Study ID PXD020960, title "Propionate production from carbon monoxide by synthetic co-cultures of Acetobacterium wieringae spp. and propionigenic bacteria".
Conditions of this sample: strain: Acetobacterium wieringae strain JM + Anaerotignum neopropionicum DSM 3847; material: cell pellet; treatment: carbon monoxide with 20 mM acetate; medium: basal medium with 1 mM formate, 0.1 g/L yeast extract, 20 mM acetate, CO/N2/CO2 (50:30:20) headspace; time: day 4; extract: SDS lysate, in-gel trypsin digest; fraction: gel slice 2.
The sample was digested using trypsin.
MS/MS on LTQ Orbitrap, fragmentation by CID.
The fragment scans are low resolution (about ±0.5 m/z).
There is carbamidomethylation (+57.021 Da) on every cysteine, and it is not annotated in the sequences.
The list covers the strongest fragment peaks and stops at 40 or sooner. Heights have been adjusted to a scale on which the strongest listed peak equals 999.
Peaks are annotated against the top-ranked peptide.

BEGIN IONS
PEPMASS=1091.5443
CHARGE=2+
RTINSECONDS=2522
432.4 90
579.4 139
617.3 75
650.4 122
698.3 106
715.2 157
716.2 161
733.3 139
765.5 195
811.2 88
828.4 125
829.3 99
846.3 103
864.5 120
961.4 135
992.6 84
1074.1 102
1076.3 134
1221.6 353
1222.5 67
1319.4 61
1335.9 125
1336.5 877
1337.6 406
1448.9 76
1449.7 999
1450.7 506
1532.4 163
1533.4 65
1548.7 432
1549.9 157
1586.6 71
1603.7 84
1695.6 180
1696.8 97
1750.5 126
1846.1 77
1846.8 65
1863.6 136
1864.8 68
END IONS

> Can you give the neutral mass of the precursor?
Applying (m/z − 1.00728) × 2 yields 2181.074 Da.

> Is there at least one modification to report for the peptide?
Negative.

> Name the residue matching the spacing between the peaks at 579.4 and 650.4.
Difference 71.0, in line with alanine (A) (residue mass 71.0).

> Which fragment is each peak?
432.4 [y_4]; 579.4 [y_5]; 617.3 [b_6-17]; 650.4 [y_6]; 715.2 [b_7-18]; 716.2 [b_7-17]; 733.3 [b_7]; 765.5 [y_7]; 828.4 [b_8-18]; 846.3 [b_8]; 864.5 [y_8]; 961.4 [b_9]; 992.6 [y_9]; 1076.3 [b_10]; 1221.6 [y_11]; 1222.5 [y_11 isotope]; 1319.4 [y_12-17]; 1336.5 [y_12]; 1337.6 [y_12 isotope]; 1449.7 [y_13]; 1450.7 [y_13 isotope]; 1532.4 [b_14]; 1533.4 [b_14 isotope]; 1548.7 [y_14]; 1549.9 [y_14 isotope]; 1586.6 [b_15-17]; 1603.7 [b_15]; 1695.6 [y_15]; 1696.8 [y_15 isotope]; 1750.5 [b_16]; 1846.8 [b_17-17]; 1863.6 [b_17]; 1864.8 [b_17 isotope]

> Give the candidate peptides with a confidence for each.
* LGSNDFVIDDNQVDAFITAK, 99%

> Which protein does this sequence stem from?
SHOCT domain-containing protein (LNN31_16060, A0ABY6HCX8, Acetobacterium wieringae), residues 208 to 227 (shared; other genes: 1).